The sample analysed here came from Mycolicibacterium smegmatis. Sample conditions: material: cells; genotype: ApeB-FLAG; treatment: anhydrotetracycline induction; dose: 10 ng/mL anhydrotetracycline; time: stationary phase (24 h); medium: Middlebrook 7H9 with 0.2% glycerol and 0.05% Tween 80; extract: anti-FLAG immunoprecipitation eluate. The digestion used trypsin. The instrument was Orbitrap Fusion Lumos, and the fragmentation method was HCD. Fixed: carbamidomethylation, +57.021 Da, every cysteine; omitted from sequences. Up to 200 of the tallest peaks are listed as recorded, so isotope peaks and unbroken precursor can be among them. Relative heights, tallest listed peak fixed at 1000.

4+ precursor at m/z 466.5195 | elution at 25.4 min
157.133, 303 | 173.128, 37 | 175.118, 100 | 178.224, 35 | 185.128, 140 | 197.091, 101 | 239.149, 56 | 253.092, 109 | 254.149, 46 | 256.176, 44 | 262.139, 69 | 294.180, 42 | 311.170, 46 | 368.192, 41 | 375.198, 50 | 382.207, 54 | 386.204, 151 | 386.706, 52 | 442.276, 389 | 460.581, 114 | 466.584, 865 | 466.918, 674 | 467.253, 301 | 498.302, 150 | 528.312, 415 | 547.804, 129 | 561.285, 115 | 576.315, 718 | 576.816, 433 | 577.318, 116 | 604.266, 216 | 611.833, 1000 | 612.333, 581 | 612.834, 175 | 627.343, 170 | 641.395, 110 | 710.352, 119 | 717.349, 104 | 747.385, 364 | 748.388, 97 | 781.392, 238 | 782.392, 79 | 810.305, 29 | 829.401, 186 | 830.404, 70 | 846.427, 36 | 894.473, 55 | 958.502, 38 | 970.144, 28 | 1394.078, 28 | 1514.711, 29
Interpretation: AKGATVIAGGNIRPDIGPR (90%)
PTMs: none
Monoisotopic mass: 1862.0486 Da
Precursor mass error: +0.1 ppm
Explained intensity: 49%
From protein: Putative succinate-semialdehyde dehydrogenase [NADP(+)] (gabD2, A0R4Q0)
Explained peaks: int IA-CO = 157.133, y1 = 175.118, int IA = 185.128, b3-H2O = 239.149, b4-NH3 = 311.170, y4 = 442.276, b6 = 528.312, y10++ = 547.804, y11++ = 576.315, y11++ M+1 = 576.816, y11++ M+2 = 577.318, y12++ = 611.833, y12++ M+1 = 612.333, y12++ M+2 = 612.834, b7 = 641.395